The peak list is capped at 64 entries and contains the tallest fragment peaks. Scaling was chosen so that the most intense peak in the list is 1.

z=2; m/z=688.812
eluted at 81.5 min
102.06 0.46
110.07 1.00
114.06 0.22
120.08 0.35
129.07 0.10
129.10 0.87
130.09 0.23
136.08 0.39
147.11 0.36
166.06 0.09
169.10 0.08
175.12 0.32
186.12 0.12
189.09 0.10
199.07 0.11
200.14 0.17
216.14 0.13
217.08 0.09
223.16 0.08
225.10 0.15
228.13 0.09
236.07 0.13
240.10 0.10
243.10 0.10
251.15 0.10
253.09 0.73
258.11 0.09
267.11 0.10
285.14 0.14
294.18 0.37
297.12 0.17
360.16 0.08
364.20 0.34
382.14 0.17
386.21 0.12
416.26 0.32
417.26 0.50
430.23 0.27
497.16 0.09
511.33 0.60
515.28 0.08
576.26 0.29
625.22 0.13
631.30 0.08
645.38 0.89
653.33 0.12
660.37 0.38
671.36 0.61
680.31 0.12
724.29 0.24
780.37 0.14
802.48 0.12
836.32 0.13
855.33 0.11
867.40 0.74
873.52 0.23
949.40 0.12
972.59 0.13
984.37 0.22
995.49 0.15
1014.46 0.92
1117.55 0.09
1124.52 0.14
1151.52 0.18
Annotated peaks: 110.07 -> Imm-H; 129.10 -> y1-H2O; 253.09 -> b2; 102.06 -> Imm-E; 294.18 -> y2; 147.11 -> y1; 120.08 -> Imm-F; 724.29 -> b6; 130.09 -> y1-NH3; 984.37 -> b8; 382.14 -> b3; 225.10 -> a2; 995.49 -> y8; 1124.52 -> y9; 625.22 -> b5; 653.33 -> y5; 855.33 -> b7; 497.16 -> b4; 631.30 -> y10^2+; 360.16 -> internal VME
What it could be:
1) DHEDQVMEVFK, 99%
PTMs: none; Intensity explained: 37%; Bonds covered: 10 of 10; Protein match: UspA domain-containing protein (DPMN_108951, A0A9D4K9E3); Order not shown by the fragments: none

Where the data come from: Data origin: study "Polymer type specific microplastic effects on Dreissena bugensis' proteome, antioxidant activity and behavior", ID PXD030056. In terms of species, the sample is from Dreissena rostriformis bugensis. Sample details: material: digestive gland. Digestion enzyme: trypsin. Spectra from Q Exactive HF-X.